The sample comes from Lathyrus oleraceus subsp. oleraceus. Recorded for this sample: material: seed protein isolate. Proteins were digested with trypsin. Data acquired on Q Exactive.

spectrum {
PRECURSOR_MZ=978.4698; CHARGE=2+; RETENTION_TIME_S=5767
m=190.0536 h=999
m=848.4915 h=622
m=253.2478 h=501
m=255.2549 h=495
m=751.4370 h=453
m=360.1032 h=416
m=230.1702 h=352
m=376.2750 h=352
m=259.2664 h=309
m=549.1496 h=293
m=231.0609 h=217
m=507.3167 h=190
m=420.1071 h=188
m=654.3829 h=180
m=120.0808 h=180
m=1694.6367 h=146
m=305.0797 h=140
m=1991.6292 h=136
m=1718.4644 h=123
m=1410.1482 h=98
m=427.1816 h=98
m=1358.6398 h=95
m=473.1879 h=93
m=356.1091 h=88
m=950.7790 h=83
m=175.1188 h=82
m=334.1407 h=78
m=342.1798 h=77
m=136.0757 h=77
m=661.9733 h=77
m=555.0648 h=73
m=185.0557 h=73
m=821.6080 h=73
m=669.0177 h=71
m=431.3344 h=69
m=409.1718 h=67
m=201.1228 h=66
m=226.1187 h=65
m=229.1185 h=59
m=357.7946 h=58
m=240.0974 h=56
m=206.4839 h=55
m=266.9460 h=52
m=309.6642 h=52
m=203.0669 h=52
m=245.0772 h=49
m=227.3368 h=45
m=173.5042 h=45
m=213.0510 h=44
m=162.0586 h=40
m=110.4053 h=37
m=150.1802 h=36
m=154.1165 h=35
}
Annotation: y1 +K[TMT6plex] 376.2750, y2 +M 507.3167, y3 +F 654.3829, y4 +P 751.4370, y5 +P 848.4915, b1 +[Acetyl]-M[Oxidation] 190.0536, b2 +D 305.0797, b3 +D 420.1071, b4 +E 549.1496, b3-CH4SO 356.1091, a1 162.0586, internal-DL-CO 201.1228, internal-DD-CO 203.0669, internal-DL 229.1185, internal-DD 231.0609, internal-DE 245.0772, internal-AFD 334.1407, internal-PPF 342.1798, internal-DDE 360.1032, internal-DDEI 473.1879, F immonium 120.0808, tag ion 230.1702
Call: [Acetyl]-M[Oxidation]DDEIAFDLPPFMK[TMT6plex]
Certainty: 0.99
Next best: -
Chemical formula: C86[13C]4H135N16[15N]O27S2
Explained intensity: 61%
From protein: Alpha/beta hydrolase fold-3 domain-containing protein (KIW84_073173, A0A9D4VQ65)
Residues: 1-14
Organism: Pisum sativum
Neutral mass: 1954.925 Da
Order not fixed by the main ion series: I5-L9